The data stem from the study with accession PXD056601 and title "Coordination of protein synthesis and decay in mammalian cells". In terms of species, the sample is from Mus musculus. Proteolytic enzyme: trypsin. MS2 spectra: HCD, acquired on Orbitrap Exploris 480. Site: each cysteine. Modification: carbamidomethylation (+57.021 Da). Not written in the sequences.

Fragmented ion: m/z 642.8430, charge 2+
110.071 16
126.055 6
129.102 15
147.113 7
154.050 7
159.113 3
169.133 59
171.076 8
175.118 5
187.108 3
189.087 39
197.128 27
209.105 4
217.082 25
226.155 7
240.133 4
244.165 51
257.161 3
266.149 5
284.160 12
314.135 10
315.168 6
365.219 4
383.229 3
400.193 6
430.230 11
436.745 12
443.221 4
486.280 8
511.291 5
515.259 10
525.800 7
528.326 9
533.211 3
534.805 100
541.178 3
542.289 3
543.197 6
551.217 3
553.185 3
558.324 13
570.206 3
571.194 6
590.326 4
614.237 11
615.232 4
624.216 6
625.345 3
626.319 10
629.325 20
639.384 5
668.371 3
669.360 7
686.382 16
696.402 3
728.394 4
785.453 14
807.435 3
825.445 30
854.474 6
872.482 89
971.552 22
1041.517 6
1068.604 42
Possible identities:
#1 SEPVSVQKGEPK (confident)
PTMs: none
Calculated monoisotopic mass: 1283.6721 Da
Explained intensity: 75%
Bond coverage: 9 of 11
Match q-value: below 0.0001
Protein match: PDZ and LIM domain protein 5 (Pdlim5, Q8CI51)
Protein positions: 90-101
Order taken from the database: S1-E2, G9-E10
Fragment matches:
110.071 16 ?
126.055 6 ?
129.102 15 y1-H2O
147.113 7 y1
154.050 7 ?
159.113 3 VS-CO internal
169.133 59 PV-CO internal
171.076 8 ?
175.118 5 ?
187.108 3 VS internal
189.087 39 a2
197.128 27 PV internal
209.105 4 ?
217.082 25 b2
226.155 7 y2-H2O
240.133 4 ?
244.165 51 y2
257.161 3 QK internal
266.149 5 PVS-H2O internal
284.160 12 PVS internal
314.135 10 b3
315.168 6 SVQ internal
365.219 4 ?
383.229 3 PVSV internal
400.193 6 ?
430.230 11 y4
436.745 12 y8++
443.221 4 QKGE internal
486.280 8 y9++
511.291 5 ?
515.259 10 ?
525.800 7 y10-H2O++
528.326 9 ?
533.211 3 ?
534.805 100 y10++
541.178 3 ?
542.289 3 ?
543.197 6 ?
551.217 3 ?
553.185 3 ?
558.324 13 y5
570.206 3 ?
571.194 6 ?
590.326 4 y11-H2O++
614.237 11 ?
615.232 4 ?
624.216 6 ?
625.345 3 ?
626.319 10 ?
629.325 20 ?
639.384 5 PVSVQK internal
668.371 3 y6-H2O
669.360 7 y6-NH3
686.382 16 y6
696.402 3 ?
728.394 4 ?
785.453 14 y7
807.435 3 ?
825.445 30 ?
854.474 6 y8-H2O
872.482 89 y8
971.552 22 y9
1041.517 6 b10
1068.604 42 y10